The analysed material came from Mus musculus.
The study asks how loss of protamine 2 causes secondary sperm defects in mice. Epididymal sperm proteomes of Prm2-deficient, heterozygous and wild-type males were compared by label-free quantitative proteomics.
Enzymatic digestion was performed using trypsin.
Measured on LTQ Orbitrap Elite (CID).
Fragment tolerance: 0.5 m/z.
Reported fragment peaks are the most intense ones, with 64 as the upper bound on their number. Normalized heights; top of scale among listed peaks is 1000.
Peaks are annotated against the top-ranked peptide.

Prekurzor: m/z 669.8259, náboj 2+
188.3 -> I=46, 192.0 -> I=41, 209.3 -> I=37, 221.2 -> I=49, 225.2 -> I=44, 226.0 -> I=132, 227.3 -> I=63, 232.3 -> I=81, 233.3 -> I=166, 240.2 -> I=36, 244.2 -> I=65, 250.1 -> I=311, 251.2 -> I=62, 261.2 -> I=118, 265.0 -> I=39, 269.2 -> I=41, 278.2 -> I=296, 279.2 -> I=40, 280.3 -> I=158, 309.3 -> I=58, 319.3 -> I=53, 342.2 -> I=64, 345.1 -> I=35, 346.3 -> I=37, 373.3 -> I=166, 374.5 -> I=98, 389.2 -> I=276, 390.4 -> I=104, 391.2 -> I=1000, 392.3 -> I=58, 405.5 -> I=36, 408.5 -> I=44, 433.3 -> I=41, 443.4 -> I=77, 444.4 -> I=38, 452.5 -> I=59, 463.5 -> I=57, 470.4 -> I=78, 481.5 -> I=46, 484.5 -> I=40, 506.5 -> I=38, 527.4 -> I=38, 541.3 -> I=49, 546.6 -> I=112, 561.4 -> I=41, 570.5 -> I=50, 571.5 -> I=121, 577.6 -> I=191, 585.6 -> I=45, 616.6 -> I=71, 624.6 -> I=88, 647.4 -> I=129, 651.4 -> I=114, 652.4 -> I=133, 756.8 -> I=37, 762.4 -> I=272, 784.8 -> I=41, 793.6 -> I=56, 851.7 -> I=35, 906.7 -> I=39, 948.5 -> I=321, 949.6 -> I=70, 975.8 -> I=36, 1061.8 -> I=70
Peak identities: 232.3: y2 +GR; 319.3: y3 +S; 433.3: y4 +N; 546.6: y5 +L; 647.4: y6 +T; 762.4: y7 +N[Deamidated]; 948.5: y8 +W; 278.2: b2 +NY; 391.2: b3 +I; 577.6: b4 +W; 793.6: b6 +N[Deamidated]T; 906.7: b7 +L; 261.2: b2-NH3; 373.3: b3-H2O; 250.1: a2; 392.3: b3 iso1; 949.6: y8 iso1
Best hit: NYIWN[Deamidated]TLNSGR
Estimated probability: 99%
Mods: deamidation on N5
Calculated monoisotopic mass: 1337.6364 Da
Precursor mass error: +0.6 ppm
Explained intensity: 51%
Backbone bonds with an ion: 8 of 10
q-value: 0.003
Protein's organism: Mus musculus
Residues whose order the peaks leave open: N1-Y2, G10-R11